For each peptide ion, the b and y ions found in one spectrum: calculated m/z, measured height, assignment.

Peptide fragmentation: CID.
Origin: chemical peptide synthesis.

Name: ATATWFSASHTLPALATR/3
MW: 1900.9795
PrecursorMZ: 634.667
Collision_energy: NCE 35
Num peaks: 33
244.129 7 b3+
266.166 1 y5++
276.167 1 y2+
314.692 28 y6++
345.177 2 b4+
347.204 5 y3+
371.235 1 y7++
460.288 5 y4+
490.288 1 y9++
531.256 12 b5+
531.325 12 y5+
533.804 1 y10++
569.322 5 y11++
581.270 12 b11++
628.378 100 y6+
678.325 1 b6+
686.338 15 b13++
686.373 15 y13++
721.857 2 b14++
741.462 3 y7+
765.357 2 b7+
778.399 4 b15++
779.412 15 y14++
829.936 13 y15++
842.509 4 y8+
864.441 4 b17++
865.455 24 y16++
915.979 2 y17++
923.426 2 b9+
979.568 1 y9+
1060.485 3 b10+
1161.532 6 b11+
1274.616 15 b12+

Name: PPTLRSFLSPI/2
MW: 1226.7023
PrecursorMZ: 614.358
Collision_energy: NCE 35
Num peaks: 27
195.113 2 b2+
229.155 98 y2+
283.176 1 b5++
296.160 2 b3+
316.187 35 y3+
326.692 1 b6++
400.227 3 b7++
409.245 2 b4+
410.240 1 y7++
429.271 8 y4+
456.769 19 b8++
500.285 31 b9++
517.306 3 y9++
548.811 37 b10++
565.346 57 b5+
565.832 57 y10++
576.339 4 y5+
652.378 6 b6+
663.371 3 y6+
799.446 16 b7+
819.472 4 y7+
912.530 75 b8+
932.556 6 y8+
999.562 100 b9+
1033.604 17 y9+
1096.615 1 b10+
1130.657 44 y10+

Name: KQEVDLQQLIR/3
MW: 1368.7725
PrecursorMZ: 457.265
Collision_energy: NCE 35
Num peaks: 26
129.084 1 b2++
144.605 1 y2++
175.119 12 y1+
201.147 1 y3++
243.140 1 b4++
257.161 3 b2+
288.203 36 y2+
385.748 12 y6++
386.203 12 b3+
401.287 44 y3+
443.261 7 y7++
492.795 4 y8++
529.346 100 y4+
541.796 25 b9++
557.317 2 y9++
598.338 12 b10++
600.299 39 b5+
621.346 1 y10++
657.404 13 y5+
713.383 27 b6+
770.488 1 y6+
841.441 9 b7+
885.515 1 y7+
969.500 1 b8+
984.584 1 y8+
1082.584 1 b9+

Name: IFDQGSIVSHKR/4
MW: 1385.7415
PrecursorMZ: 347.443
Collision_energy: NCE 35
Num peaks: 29
147.429 1 y3+++
152.111 1 y2++
175.119 4 y1+
176.440 1 y4+++
209.463 1 y5+++
247.157 6 y6+++
261.160 10 b2+
264.156 4 y4++
276.168 10 y7+++
303.214 2 y2+
313.690 36 y5++
337.861 1 y9+++
370.232 100 y6++
376.187 9 b3+
376.204 9 y10+++
404.884 2 b11+++
413.748 76 y7++
425.226 9 y11+++
440.273 1 y3+
442.259 20 y8++
504.245 4 b4+
506.288 1 y9++
527.305 1 y4+
561.267 5 b5+
626.373 1 y5+
637.336 1 y11++
648.299 2 b6+
739.457 1 y6+
761.383 1 b7+

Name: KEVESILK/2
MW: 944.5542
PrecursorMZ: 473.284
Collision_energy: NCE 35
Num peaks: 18
147.113 7 y1+
258.145 3 b2+
260.197 8 y2+
287.148 1 b5++
295.181 1 y5++
344.716 1 y6++
357.213 2 b3+
373.281 1 y3+
400.232 1 b7++
409.237 1 y7++
460.313 14 y4+
486.256 3 b4+
573.288 1 b5+
589.356 12 y5+
686.372 11 b6+
688.424 58 y6+
799.456 31 b7+
817.467 100 y7+

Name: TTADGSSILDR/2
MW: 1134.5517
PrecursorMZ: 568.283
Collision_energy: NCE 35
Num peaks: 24
175.119 13 y1+
203.103 26 b2+
274.140 3 b3+
290.146 14 y2+
302.177 1 y5++
374.203 1 y7++
389.167 19 b4+
403.230 33 y3+
431.717 1 y8++
446.188 3 b5+
467.235 23 y9++
516.314 18 y4+
517.759 12 y10++
533.220 8 b6+
603.346 35 y5+
620.252 3 b7+
690.378 18 y6+
733.336 7 b8+
747.400 43 y7+
846.420 5 b9+
862.427 47 y8+
933.464 100 y9+
961.447 4 b10+
1034.511 1 y10+

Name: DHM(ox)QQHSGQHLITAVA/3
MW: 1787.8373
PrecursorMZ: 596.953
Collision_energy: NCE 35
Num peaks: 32
189.123 2 y2+
253.093 2 b2+
260.160 1 y3+
361.208 3 y4+
397.156 6 b6++
400.129 2 b3+
426.751 6 y8++
440.672 23 b7++
455.261 27 y9++
469.183 5 b8++
528.187 49 b4+
533.212 10 b9++
567.307 100 y11++
587.376 91 y6+
601.741 1 b10++
631.336 2 y12++
656.246 5 b5+
658.283 11 b11++
695.365 3 y13++
714.826 12 b12++
724.435 7 y7+
768.883 7 y14++
800.868 51 b14++
837.412 4 y15++
850.402 44 b15++
852.494 3 y8+
880.337 10 b7+
909.515 15 y9+
937.358 1 b8+
996.547 1 y10+
1065.417 1 b9+
1133.606 1 y11+

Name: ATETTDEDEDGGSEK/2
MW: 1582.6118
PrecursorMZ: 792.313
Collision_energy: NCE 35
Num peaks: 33
276.155 3 y2+
302.135 3 b3+
361.154 1 y7++
363.187 6 y3+
403.182 10 b4+
418.667 1 y8++
420.209 6 y4+
477.230 23 y5+
483.188 1 y9++
504.230 7 b5+
540.702 2 y10++
591.226 5 y11++
592.257 31 y6+
619.257 14 b6+
641.750 4 y12++
706.271 41 y13++
721.300 27 y7+
748.300 19 b7+
756.795 11 y14++
836.327 66 y8+
863.326 11 b8+
965.369 50 y9+
992.369 9 b9+
1080.396 100 y10+
1107.396 13 b10+
1164.417 5 b11+
1181.444 68 y11+
1221.439 4 b12+
1282.492 56 y12+
1308.471 4 b13+
1411.534 11 y13+
1437.514 6 b14+
1512.582 1 y14+

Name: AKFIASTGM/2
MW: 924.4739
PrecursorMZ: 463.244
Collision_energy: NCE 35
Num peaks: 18
150.058 14 y1+
200.139 21 b2+
207.080 17 y2+
308.127 30 y3+
309.684 1 b6++
347.208 9 b3+
360.208 3 b7++
388.719 15 b8++
395.159 80 y4+
427.726 7 y8++
460.292 1 b4+
531.329 100 b5+
579.281 9 y6+
618.361 26 b6+
719.409 19 b7+
726.349 49 y7+
776.430 22 b8+
854.444 1 y8+

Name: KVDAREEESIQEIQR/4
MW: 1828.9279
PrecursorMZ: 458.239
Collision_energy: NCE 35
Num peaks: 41
152.092 1 y2++
172.102 1 b3++
175.119 6 y1+
207.621 1 b4++
208.634 4 y3++
228.171 1 b2+
273.156 2 y4++
303.178 27 y2+
319.826 5 b8+++
343.198 5 b3+
348.837 12 b9+++
414.714 1 b7++
416.262 25 y3+
437.243 1 y7++
472.907 44 y11+++
479.235 4 b8++
501.764 1 y8++
522.751 1 b9++
545.304 71 y4+
552.613 1 b14+++
566.286 5 y9++
567.952 2 y14+++
570.336 11 b5+
579.293 100 b10++
630.807 1 y10++
643.323 33 b11++
673.363 25 y5+
699.378 4 b6+
707.844 49 b12++
708.857 10 y11++
744.376 1 y12++
764.386 2 b13++
786.447 1 y6+
828.415 1 b14++
828.421 1 b7+
851.424 1 y14++
873.479 1 y7+
957.464 1 b8+
1002.521 1 y8+
1044.496 1 b9+
1157.580 1 b10+

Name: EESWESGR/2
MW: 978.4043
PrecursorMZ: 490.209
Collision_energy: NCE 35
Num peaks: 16
175.119 8 y1+
232.140 16 y2+
259.092 10 b2+
317.651 5 y5++
319.172 71 y3+
346.124 2 b3+
361.167 27 y6++
425.688 4 y7++
448.215 100 y4+
532.204 1 b4+
634.294 18 y5+
661.246 3 b5+
721.326 16 y6+
748.278 1 b6+
805.300 4 b7+
850.369 3 y7+

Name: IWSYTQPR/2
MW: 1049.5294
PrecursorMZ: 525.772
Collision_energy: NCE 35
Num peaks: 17
175.119 1 y1+
251.143 1 y4++
272.172 21 y2+
300.171 40 b2+
332.674 1 y5++
376.190 1 y6++
387.203 5 b3+
400.230 4 y3+
469.230 7 y7++
501.278 8 y4+
550.266 1 b4+
651.314 1 b5+
664.341 9 y5+
751.373 100 y6+
779.372 5 b6+
876.425 1 b7+
937.453 3 y7+